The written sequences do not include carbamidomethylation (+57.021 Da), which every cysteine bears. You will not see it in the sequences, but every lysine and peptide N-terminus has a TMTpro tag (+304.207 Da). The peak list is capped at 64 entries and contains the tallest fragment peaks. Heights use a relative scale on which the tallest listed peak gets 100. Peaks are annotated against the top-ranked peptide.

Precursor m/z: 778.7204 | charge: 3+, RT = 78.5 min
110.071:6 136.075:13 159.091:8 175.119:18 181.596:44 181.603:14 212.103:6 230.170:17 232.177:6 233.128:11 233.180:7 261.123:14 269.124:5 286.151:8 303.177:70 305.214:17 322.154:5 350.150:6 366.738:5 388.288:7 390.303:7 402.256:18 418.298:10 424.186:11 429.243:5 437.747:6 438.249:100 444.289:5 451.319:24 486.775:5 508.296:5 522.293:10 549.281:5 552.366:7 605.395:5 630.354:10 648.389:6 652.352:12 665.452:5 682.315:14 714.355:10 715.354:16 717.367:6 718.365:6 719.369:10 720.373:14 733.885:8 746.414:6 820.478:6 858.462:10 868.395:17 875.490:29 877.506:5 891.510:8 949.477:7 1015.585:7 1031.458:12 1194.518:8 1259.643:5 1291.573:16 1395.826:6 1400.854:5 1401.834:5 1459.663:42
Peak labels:
175.119  y1 +R
303.177  y2 +Q
682.315  y5 +YTD
868.395  y6 +W
1031.458  y7 +Y
1194.518  y8 +Y
1291.573  y9 +P
1459.663  y11 +PA
875.490  b5
438.249  b5(2+)
486.775  b6(2+) +P
522.293  b7(2+) +A
652.352  b9(2+) +PY
733.885  b10(2+) +Y
286.151  y2-NH3
630.354  b3-NH3
858.462  b5-NH3
429.243  b5-H2O(2+)
233.128  int(PY-CO)
261.123  int(PY)
322.154  int(YW-CO)
350.150  int(YW)
424.186  int(PYY)
136.075  imm. Y
159.091  imm. W
305.214  whole tag
Putative IDs: {"REGIDPAPYYWYTDQR": "99%"}
Modifications: only the fixed ones | Formula: C101[13C]7H153N25[15N]2O31 | Precursor error: -0.3 ppm | Bond coverage: 9 of 15 | Protein: Asparagine--tRNA ligase, cytoplasmic (Nars1, Q8BP47) | Order not shown by the fragments: R1-D5, Y12-D14

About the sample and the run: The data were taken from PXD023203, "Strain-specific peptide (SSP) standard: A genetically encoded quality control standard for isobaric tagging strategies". Species of origin: Mus musculus. The peptides come from proteins digested with trypsin. Instrument = Orbitrap Eclipse; fragmentation = HCD.